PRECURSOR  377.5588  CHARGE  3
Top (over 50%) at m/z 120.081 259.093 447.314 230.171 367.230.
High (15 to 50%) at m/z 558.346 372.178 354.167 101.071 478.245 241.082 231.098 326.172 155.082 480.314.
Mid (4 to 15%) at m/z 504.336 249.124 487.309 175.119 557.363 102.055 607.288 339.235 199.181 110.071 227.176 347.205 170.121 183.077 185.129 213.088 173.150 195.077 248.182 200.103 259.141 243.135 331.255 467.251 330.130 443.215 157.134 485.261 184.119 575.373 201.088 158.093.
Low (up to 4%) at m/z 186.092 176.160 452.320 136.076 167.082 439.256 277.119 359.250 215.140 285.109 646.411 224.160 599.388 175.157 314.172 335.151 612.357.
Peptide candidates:
1) EEILAQAK[TMT6plex] [99%]
Monoisotopic mass: 1129.6546 Da; Backbone bonds with an ion: 5 of 7; Measured neutral mass: 1129.655 Da; Order not shown by the fragments: A7-K8
Peak annotations: y2 447.314; y2^2 224.160; y3 575.373; y4 646.411; b2 259.093; b3 372.178; b4 485.261; y1-NH3 359.250; y3-H2O 557.363; y3-NH3 558.346; b2-H2O 241.082; b3-H2O 354.167; b4-H2O 467.251; a1 102.055; a2 231.098; immonium Q 101.071; intact tag 230.171

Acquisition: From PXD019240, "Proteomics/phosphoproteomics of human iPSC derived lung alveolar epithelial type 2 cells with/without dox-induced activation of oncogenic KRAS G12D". The sample is from Homo sapiens. The sample: strain: iPSC line with NKX2-1 GFP and SFTPC tdTomato reporters; material: iPSC-derived alveolar epithelial type 2 cells; genotype: doxycycline-inducible KRAS G12D in AAVS1; extract: whole proteome; tmt mix: doxycycline vs vehicle. Cleaved with trypsin. Measurements were performed with Q Exactive HF-X as the instrument. The software merged each recognised isotope cluster into one peak at charge 1.